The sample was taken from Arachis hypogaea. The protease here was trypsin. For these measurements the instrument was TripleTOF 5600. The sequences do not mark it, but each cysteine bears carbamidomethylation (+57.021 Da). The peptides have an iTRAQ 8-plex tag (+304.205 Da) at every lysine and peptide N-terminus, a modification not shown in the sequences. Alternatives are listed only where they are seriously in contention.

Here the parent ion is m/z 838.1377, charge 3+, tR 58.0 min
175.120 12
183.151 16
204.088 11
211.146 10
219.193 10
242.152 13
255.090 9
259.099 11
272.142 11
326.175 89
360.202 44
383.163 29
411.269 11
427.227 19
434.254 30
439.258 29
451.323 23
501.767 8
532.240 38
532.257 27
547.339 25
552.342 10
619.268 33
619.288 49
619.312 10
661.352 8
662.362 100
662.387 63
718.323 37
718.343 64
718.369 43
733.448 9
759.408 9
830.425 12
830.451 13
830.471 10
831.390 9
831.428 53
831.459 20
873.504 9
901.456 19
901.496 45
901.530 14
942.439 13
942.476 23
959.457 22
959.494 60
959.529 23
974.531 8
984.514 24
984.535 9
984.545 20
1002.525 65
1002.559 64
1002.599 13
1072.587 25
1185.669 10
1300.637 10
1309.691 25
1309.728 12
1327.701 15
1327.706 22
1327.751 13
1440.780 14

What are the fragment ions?
175.120: y1 +R
360.202: y3 +AN
532.240: y5 +GD
619.288: y6 +S
718.343: y7 +V
831.428: y8 +I
959.494: y9 +Q
1072.587: y10 +L
1185.669: y11 +L
434.254: b1 +E
547.339: b2 +L
662.362: b3 +D
759.408: b4 +P
830.451: b5 +A
901.496: b6 +A
1002.525: b7 +T
1327.706: b10 +PLD
1440.780: b11 +L
942.476: y9-NH3
984.535: b7-H2O
1309.691: b10-H2O
439.258: int(PLDL)
552.342: int(PLDLL)

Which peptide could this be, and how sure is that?
1. ELDPAATPLDLLQIVSGDANR (0.99)